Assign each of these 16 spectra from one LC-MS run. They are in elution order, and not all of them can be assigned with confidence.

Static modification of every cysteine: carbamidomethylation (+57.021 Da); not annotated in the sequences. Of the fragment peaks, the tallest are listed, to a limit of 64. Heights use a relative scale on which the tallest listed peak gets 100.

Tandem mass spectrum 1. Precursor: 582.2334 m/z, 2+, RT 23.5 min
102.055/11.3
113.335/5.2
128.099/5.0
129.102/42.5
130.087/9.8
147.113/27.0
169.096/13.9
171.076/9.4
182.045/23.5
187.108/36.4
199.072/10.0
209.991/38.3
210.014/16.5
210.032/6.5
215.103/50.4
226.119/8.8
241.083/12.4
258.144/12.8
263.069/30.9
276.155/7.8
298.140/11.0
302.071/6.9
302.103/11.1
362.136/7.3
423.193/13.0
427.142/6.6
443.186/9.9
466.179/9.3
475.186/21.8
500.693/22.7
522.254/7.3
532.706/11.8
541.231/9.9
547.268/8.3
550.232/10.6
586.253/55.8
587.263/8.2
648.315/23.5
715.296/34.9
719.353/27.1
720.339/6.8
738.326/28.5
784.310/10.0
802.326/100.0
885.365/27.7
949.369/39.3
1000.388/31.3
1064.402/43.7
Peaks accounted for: 102.06 (immonium E); 129.10 (y1-H2O); 130.09 (y1-NH3); 147.11 (y1); 187.11 (a2); 215.10 (b2); 258.14 (y2-H2O); 263.07 (int(DM(+15.99))); 276.16 (y2); 298.14 (b3-CH4SO); 362.14 (b3); 423.19 (y3); 443.19 (y7-CH4SO++); 466.18 (y7-H2O++); 475.19 (y7++); 522.25 (y4-CH4SO); 532.71 (y8++); 550.23 (precursor-CH4SO++); 586.25 (y4); 715.30 (y5); 738.33 (y6-CH4SO); 784.31 (y6-H2O); 802.33 (y6); 885.37 (y7-CH4SO); 949.37 (y7); 1000.39 (y8-CH4SO); 1064.40 (y8)
Peptide: VDM(+15.99)SEYM(+15.99)EK
Probability: 0.99
PTMs: oxidation on M3 and oxidation on M7; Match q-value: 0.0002

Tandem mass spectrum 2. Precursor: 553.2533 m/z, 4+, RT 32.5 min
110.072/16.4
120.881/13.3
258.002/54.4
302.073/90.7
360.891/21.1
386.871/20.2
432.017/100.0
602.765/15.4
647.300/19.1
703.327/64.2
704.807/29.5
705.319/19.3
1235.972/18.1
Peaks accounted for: 602.77 (y11-H2O++); 647.30 (y12++); 703.33 (b7); 704.81 (y13++)
Peptide: SKDTEAAVDAEDESAAEKSEK
Probability: 0.60
Other possibilities: something unlisted [0.40]

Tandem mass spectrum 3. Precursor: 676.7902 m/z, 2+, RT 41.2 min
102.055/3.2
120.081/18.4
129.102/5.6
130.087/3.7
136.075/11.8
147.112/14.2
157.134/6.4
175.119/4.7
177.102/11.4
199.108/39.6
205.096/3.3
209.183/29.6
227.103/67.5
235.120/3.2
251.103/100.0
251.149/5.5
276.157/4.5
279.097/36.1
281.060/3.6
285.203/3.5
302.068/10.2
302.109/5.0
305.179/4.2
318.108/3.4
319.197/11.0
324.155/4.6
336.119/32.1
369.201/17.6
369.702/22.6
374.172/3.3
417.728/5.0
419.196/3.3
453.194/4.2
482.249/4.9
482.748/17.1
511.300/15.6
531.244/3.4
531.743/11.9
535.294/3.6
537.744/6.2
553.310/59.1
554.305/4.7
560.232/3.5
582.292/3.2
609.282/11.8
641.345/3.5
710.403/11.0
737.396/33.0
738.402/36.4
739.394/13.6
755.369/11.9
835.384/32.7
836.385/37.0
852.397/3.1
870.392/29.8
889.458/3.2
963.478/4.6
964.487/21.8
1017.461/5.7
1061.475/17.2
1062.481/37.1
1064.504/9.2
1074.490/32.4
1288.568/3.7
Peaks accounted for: 120.08 (immonium F); 129.10 (y1-H2O); 130.09 (y1-NH3); 136.08 (immonium Y); 147.11 (y1); 251.10 (a2); 279.10 (b2); 318.11 (b3-H2O); 319.20 (y3); 336.12 (b3); 535.29 (y5-H2O); 537.74 (y10++); 553.31 (y5); 755.37 (y7); 870.39 (y8); 1017.46 (y9); 1074.49 (y10)
Peptide: DYGFDSDPHATK
Probability: 0.99
PTMs: none; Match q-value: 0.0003

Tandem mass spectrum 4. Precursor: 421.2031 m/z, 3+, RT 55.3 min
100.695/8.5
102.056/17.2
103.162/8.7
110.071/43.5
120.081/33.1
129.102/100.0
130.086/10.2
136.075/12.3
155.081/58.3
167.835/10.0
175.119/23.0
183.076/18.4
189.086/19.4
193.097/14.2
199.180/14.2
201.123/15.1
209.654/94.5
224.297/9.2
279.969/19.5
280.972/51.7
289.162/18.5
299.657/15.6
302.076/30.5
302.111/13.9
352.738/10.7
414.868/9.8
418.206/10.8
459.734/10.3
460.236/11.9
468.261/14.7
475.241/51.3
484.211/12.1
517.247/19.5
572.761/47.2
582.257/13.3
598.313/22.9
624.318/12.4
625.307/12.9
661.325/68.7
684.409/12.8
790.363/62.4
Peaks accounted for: 102.06 (immonium E); 175.12 (y1); 201.12 (a2); 289.16 (y2); 459.73 (y6++); 460.24 (y6++ iso1); 475.24 (y3); 517.25 (y7++); 572.76 (y8-H2O++); 661.33 (y4); 790.36 (y5)
Peptide: VEDKEWWNR
Probability: 0.99
PTMs: none; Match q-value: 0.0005

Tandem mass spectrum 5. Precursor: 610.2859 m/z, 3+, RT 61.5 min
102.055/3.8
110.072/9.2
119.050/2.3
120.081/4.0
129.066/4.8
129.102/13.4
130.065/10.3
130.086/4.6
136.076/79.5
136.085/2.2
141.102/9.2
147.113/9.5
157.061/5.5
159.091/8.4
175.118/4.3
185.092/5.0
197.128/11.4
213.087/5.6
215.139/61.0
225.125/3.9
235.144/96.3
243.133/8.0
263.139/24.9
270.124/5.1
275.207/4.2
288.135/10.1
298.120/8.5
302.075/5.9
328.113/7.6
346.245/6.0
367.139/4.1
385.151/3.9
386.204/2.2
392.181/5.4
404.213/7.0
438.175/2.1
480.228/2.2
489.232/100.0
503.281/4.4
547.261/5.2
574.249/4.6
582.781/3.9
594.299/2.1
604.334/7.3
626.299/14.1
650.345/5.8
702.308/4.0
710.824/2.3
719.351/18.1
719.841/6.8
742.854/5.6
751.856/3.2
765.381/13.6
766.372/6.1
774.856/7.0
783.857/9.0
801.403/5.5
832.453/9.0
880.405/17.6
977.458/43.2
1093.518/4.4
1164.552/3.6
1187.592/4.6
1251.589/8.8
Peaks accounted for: 102.06 (immonium E); 129.10 (y1-H2O); 130.09 (y1-NH3); 136.08 (immonium Y); 147.11 (y1); 159.09 (immonium W); 235.14 (a2); 263.14 (b2); 275.21 (y2); 346.25 (y3); 392.18 (b3); 547.26 (y9++); 582.78 (y10++); 594.30 (y11-CH4SO++); 604.33 (y5); 626.30 (y11++); 710.82 (y12-NH3++); 719.35 (y6); 751.86 (y13-CH4SO++); 774.86 (y13-H2O++); 783.86 (y13++); 1093.52 (y9); 1164.55 (y10); 1187.59 (y11-CH4SO); 1251.59 (y11)
Peptide: YVEWSANM(+15.99)LDEEAKK
Probability: 0.99
PTMs: oxidation on M8; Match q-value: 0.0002
Probably mixed in: EIPDDFVQEK, charge 2, m/z 610.30; its peaks: 243.13 (b2); 404.21 (y3); 503.28 (y4); 765.38 (y6); 880.41 (y7); 977.46 (y8)

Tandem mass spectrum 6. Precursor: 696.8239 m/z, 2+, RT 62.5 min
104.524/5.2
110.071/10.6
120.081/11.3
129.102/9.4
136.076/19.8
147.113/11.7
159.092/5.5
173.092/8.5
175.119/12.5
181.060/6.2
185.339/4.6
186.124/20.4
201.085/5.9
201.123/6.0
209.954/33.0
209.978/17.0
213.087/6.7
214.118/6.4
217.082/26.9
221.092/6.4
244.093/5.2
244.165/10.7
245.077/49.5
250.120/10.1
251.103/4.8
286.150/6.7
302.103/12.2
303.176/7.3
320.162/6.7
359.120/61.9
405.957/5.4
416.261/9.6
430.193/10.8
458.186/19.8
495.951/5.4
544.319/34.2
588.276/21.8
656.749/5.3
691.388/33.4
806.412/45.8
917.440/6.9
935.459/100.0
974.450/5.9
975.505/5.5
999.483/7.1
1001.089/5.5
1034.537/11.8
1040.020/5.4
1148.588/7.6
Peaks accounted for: 120.08 (immonium F); 175.12 (y1); 186.12 (int(NV-CO)); 214.12 (int(NV)); 217.08 (a2); 244.09 (int(EN)); 245.08 (b2); 286.15 (y2-NH3); 303.18 (y2); 359.12 (b3); 416.26 (y3); 430.19 (a4); 458.19 (b4); 544.32 (y5); 691.39 (y6); 806.41 (y7); 917.44 (y8-H2O); 935.46 (y8); 1034.54 (y9)
Peptide: DENVEDFGAIQR
Probability: 0.99
PTMs: none; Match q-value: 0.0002

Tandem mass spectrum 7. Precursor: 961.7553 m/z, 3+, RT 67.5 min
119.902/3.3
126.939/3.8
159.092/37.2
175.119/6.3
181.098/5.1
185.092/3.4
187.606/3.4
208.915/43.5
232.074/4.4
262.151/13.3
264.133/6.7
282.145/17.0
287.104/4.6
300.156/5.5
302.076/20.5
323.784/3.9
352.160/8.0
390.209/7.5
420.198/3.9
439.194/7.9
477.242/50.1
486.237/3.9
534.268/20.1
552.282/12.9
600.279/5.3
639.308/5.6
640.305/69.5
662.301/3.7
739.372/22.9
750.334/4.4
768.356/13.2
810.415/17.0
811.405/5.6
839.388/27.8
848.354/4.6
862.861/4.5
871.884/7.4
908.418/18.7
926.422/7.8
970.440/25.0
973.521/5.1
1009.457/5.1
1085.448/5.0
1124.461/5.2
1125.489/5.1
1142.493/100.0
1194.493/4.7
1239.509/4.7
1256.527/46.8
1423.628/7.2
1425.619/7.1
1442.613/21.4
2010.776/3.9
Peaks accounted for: 159.09 (immonium W); 175.12 (y1); 232.07 (int(CA)); 262.15 (y2); 282.15 (int(PTT-H2O)); 300.16 (int(PTT)); 352.16 (b3); 390.21 (y3); 420.20 (b8++); 439.19 (b4); 477.24 (y4); 486.24 (int(PTTW)); 534.27 (b5-H2O); 552.28 (b5); 600.28 (int(PTTWN)); 639.31 (b6); 640.31 (y5); 739.37 (y6); 750.33 (b7-H2O); 768.36 (b7); 810.42 (y7); 839.39 (b8); 908.42 (b9-H2O); 926.42 (b9); 970.44 (y8); 1009.46 (b10-H2O); 1142.49 (b11); 1239.51 (y11-NH3); 1256.53 (y11); 1423.63 (b14-H2O); 1442.61 (y12)
Peptide: DVHSISEASTDPTTWNGDCAVYSQSR
Probability: 0.99
PTMs: only the fixed ones; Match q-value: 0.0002

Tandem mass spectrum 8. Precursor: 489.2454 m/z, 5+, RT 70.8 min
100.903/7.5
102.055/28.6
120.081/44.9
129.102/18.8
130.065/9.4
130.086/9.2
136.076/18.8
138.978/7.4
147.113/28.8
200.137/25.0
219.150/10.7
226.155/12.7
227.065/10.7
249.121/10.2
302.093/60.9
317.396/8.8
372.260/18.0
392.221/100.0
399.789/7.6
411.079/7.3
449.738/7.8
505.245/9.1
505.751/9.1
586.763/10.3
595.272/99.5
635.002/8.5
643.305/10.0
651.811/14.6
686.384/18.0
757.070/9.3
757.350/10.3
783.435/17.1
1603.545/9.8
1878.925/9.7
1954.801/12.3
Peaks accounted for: 102.06 (immonium E); 129.10 (y1-H2O); 130.09 (y1-NH3); 147.11 (y1); 200.14 (a2); 226.16 (int(PK)); 372.26 (y3); 392.22 (y7++); 449.74 (y8++); 505.25 (y9-H2O++); 505.75 (y9-H2O++ iso1); 586.76 (b10-NH3++); 595.27 (b10++); 643.31 (b11-NH3++); 651.81 (b11++); 686.38 (y6); 783.44 (y7)
Peptide: NLWHLSHEGDLLEDPANEPKK
Probability: 0.90
PTMs: none; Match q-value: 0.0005

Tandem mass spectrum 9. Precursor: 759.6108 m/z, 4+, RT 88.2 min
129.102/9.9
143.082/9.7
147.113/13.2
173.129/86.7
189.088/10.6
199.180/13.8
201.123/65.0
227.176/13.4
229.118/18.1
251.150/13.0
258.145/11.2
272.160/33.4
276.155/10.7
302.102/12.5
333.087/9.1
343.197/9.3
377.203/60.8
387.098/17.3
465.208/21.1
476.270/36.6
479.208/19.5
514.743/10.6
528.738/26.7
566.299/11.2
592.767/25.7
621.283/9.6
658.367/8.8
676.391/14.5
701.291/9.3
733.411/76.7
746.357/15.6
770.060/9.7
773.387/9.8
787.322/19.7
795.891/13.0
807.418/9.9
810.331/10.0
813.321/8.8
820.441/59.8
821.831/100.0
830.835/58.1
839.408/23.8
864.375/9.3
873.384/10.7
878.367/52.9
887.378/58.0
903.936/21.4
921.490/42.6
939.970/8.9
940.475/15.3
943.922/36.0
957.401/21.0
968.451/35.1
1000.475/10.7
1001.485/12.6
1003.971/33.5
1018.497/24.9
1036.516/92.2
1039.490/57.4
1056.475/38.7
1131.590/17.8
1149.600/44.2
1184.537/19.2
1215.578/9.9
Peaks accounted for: 129.10 (y1-H2O); 147.11 (y1); 173.13 (int(SL-CO)); 189.09 (int(TS)); 199.18 (int(LL-CO)); 201.12 (int(SL)); 227.18 (int(LL)); 229.12 (int(LD)); 251.15 (b2); 258.15 (y2-H2O); 276.16 (y2); 333.09 (int(GCD)); 377.20 (y3); 476.27 (y4); 479.21 (b7++); 528.74 (b8++); 566.30 (y11-H2O++); 592.77 (b9++); 621.28 (b10++); 658.37 (y6-H2O); 676.39 (y6); 701.29 (b11++); 733.41 (y7); 787.32 (b13++); 810.33 (b6); 820.44 (y8); 821.83 (b14-H2O++); 830.84 (b14++); 878.37 (b15-H2O++); 887.38 (b15++); 921.49 (y9); 943.92 (b16++); 957.40 (b7); 1000.48 (b17++); 1018.50 (y10-H2O); 1036.52 (y10); 1056.48 (b8); 1131.59 (y11-H2O); 1149.60 (y11); 1184.54 (b9)
Peptide: LHFHDCFVQGCDGSLLLDTSGSIVTEK
Probability: 0.99
PTMs: only the fixed ones; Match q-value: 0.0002

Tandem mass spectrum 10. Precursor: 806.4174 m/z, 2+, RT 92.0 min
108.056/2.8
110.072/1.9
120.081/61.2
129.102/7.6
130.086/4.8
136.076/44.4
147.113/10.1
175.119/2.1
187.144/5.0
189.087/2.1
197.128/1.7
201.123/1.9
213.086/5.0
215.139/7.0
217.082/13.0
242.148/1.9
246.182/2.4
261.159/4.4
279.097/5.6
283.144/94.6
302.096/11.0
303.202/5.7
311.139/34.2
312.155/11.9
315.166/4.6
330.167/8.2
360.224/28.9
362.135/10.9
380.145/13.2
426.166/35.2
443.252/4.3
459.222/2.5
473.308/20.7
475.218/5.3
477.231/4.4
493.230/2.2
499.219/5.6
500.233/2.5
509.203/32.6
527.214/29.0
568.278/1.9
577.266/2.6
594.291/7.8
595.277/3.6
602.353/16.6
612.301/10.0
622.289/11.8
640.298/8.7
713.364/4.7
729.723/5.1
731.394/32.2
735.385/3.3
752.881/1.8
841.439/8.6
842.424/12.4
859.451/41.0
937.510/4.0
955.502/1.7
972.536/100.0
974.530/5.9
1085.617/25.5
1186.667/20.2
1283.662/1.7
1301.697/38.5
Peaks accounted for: 120.08 (immonium F); 129.10 (y1-H2O); 130.09 (y1-NH3); 136.08 (immonium Y); 147.11 (y1); 187.14 (int(TI-CO)); 189.09 (int(DT-CO)); 197.13 (int(TI-H2O)); 215.14 (int(TI)); 217.08 (int(DT)); 242.15 (int(LQ)); 246.18 (y2); 279.10 (int(YD)); 283.14 (a2); 303.20 (y3); 311.14 (b2); 312.16 (int(DTI-H2O)); 330.17 (int(DTI)); 360.22 (y4); 362.14 (int(YDT-H2O)); 380.15 (int(YDT)); 426.17 (b3); 443.25 (int(DTIL)); 473.31 (y5); 493.23 (int(YDTI)); 499.22 (a4); 500.23 (int(LQEE)); 509.20 (b4-H2O); 527.21 (b4); 602.35 (y6); 612.30 (a5); 622.29 (b5-H2O); 640.30 (b5); 731.39 (y7); 841.44 (y8-H2O); 842.42 (y8-NH3); 859.45 (y8); 955.50 (y9-NH3); 972.54 (y9); 1085.62 (y10); 1186.67 (y11); 1301.70 (y12)
Peptide: FYDTILQEEIGGVK
Probability: 0.99
PTMs: none; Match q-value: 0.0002

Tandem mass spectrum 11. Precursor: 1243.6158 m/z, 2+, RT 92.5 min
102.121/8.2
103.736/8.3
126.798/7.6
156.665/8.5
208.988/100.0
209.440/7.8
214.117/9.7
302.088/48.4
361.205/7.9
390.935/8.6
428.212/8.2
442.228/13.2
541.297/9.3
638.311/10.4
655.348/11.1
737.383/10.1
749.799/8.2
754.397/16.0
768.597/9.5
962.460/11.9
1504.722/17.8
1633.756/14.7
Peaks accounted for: 214.12 (b3); 361.21 (y3); 428.21 (b5); 442.23 (int(VDLN)); 541.30 (b6); 638.31 (b7-NH3); 655.35 (b7); 737.38 (b8-NH3); 754.40 (b8); 1504.72 (y15); 1633.76 (y16)
Peptide: GGVVDLNVVEGEENIAEASGSVDVK
Probability: 0.90
PTMs: none; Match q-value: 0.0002

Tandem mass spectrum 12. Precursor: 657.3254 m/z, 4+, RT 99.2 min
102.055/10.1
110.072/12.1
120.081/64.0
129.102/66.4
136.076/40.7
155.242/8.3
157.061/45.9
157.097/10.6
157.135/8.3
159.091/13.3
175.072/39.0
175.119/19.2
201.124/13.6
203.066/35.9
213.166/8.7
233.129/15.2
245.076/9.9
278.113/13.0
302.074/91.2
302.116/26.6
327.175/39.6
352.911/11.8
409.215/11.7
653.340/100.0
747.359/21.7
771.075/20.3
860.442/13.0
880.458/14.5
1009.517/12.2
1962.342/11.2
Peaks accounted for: 102.06 (immonium E); 120.08 (immonium F); 136.08 (immonium Y); 159.09 (immonium W); 175.07 (a2); 175.12 (y1); 203.07 (b2); 327.18 (y5++); 409.22 (y3); 653.34 (y5); 880.46 (y7); 1009.52 (y8)
Peptide: SDNPYDAADKWLLKENLPFAYR
Probability: 0.90
PTMs: none; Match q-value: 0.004

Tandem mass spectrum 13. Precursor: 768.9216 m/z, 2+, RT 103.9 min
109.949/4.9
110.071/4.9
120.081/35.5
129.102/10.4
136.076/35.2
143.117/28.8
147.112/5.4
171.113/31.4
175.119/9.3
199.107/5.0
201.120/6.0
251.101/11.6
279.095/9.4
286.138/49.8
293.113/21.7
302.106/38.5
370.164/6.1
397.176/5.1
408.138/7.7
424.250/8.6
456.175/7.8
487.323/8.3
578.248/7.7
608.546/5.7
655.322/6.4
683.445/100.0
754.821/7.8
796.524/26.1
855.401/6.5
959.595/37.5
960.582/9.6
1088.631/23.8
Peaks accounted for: 129.10 (y1-H2O); 136.08 (immonium Y); 143.12 (a2); 147.11 (y1); 171.11 (b2); 251.10 (int(DY-CO)); 279.10 (int(DY)); 286.14 (b3); 293.11 (int(YE)); 408.14 (int(DYE)); 456.18 (int(YEY)); 487.32 (y4); 578.25 (b5); 683.45 (y6); 796.52 (y7); 959.60 (y8); 1088.63 (y9)
Peptide: GLDYEYIPVNLLK
Probability: 0.65
Other possibilities: GIDYEYIPVNLLK [0.35]

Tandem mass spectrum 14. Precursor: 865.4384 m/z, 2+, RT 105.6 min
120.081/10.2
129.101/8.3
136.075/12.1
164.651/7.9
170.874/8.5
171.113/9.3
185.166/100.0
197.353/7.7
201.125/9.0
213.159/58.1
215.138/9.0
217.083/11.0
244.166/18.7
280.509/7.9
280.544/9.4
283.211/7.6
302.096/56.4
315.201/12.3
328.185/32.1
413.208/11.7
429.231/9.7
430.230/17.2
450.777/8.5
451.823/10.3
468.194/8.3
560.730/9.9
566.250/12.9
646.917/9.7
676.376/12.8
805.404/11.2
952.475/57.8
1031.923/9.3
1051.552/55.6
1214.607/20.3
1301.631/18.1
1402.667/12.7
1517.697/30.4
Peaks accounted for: 120.08 (immonium F); 129.10 (y1-H2O); 136.08 (immonium Y); 185.17 (a2); 213.16 (b2); 244.17 (y2); 315.20 (y3); 328.19 (b3); 413.21 (y4-NH3); 429.23 (b4); 430.23 (y4); 676.38 (y6); 805.40 (y7); 952.48 (y8); 1051.55 (y9); 1214.61 (y10); 1301.63 (y11); 1402.67 (y12); 1517.70 (y13)
Peptide: VIDTSYVFEFVDAPK
Probability: 0.99
PTMs: none; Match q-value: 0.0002

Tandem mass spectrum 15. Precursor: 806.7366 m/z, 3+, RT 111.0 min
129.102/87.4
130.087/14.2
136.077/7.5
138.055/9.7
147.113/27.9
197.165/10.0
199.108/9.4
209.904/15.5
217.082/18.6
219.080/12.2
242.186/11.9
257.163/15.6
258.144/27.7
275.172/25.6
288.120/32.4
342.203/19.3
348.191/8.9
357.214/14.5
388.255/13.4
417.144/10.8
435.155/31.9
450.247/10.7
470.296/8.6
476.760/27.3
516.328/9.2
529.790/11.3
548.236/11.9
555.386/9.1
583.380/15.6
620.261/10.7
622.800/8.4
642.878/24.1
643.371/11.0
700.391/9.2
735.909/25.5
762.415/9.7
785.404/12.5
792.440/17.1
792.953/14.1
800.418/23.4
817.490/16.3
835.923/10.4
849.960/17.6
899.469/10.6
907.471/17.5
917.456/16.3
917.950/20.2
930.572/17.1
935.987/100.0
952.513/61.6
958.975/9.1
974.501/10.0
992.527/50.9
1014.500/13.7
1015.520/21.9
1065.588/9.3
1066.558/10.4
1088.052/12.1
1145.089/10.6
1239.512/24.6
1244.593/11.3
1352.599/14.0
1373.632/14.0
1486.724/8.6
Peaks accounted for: 136.08 (immonium Y); 217.08 (b2); 288.12 (b3); 342.20 (int(DLL)); 417.14 (b4-H2O); 435.16 (b4); 529.79 (y8++); 548.24 (b5); 642.88 (y10++); 700.39 (y11++); 735.91 (y12++); 785.40 (precursor-CH4SO+++); 792.44 (y13++); 849.96 (y14++); 907.47 (y15++); 935.99 (y16++); 992.53 (y17++)
Peptide: TDAM(+15.99)LGDDIADLLPELRPYQR
Probability: 0.99
PTMs: oxidation on M4; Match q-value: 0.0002

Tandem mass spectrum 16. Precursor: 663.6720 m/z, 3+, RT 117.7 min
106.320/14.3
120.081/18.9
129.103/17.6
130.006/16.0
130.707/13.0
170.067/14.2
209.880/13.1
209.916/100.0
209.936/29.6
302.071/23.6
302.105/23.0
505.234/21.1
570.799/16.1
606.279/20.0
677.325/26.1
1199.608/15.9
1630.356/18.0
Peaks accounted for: 120.08 (immonium F); 505.23 (y5); 606.28 (y6); 677.33 (y7); 1199.61 (b10)
Peptide: SLDFHPLEFLLATGSADR
Probability: 0.60
Other possibilities: something unlisted [0.40]

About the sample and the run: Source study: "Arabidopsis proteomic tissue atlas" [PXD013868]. Sample from Arabidopsis thaliana. Recorded for this sample: strain: Columbia-0; genotype: wild type. Proteolysis was carried out with trypsin. Recorded with HCD fragmentation (instrument: Q Exactive HF).